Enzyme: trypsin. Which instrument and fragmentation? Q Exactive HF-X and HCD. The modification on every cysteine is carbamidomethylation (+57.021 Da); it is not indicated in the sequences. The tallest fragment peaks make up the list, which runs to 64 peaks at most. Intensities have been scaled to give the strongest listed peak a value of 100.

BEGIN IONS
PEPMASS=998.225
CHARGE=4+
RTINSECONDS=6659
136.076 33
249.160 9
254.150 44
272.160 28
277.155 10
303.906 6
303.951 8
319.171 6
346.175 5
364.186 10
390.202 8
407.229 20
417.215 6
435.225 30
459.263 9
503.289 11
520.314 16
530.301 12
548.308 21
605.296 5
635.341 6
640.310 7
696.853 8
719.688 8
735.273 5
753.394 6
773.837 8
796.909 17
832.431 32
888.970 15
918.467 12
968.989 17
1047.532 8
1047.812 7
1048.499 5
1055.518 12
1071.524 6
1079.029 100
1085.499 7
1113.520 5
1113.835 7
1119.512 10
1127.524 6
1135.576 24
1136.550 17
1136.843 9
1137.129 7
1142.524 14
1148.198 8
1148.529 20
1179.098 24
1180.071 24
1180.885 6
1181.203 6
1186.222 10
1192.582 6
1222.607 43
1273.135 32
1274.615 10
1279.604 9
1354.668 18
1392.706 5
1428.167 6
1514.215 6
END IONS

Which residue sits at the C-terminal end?
Residue: arginine (R).

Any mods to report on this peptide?
Yes, the peptide bears oxidation on M12.

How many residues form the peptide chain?
Length: 37 residues.

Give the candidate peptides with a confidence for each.
- ASLYLSTNNGNM[+15.9949]YTSSLYGCLASLLSHHSAQELAGSR: 0.99

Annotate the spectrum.
1079.029  y20^2+
254.150  b3-H2O
1222.607  y23^2+
136.076  immonium Y
832.431  y16^2+
1273.135  y24^2+
435.225  b4
272.160  b3
1179.098  y22^2+
1135.576  y21^2+
548.308  b5
1148.529  y32^3+ isotope
407.229  a4
1354.668  y25^2+
796.909  y15^2+
968.989  y18^2+
520.314  a5
888.970  y17^2+
1055.518  y10
918.467  y9
530.301  b5-H2O
503.289  y5
277.155  internal-LY
364.186  internal-SLY
249.160  internal-LY-CO
1279.604  y12
719.688  y20^3+
1148.198  y32^3+
696.853  y13^2+
1085.499  y30^3+
640.310  y12^2+
1428.167  y26^2+
635.341  b6
1192.582  y11
417.215  b4-H2O
319.171  y3
753.394  y14^2+
346.175  internal-SLY-H2O
1392.706  y13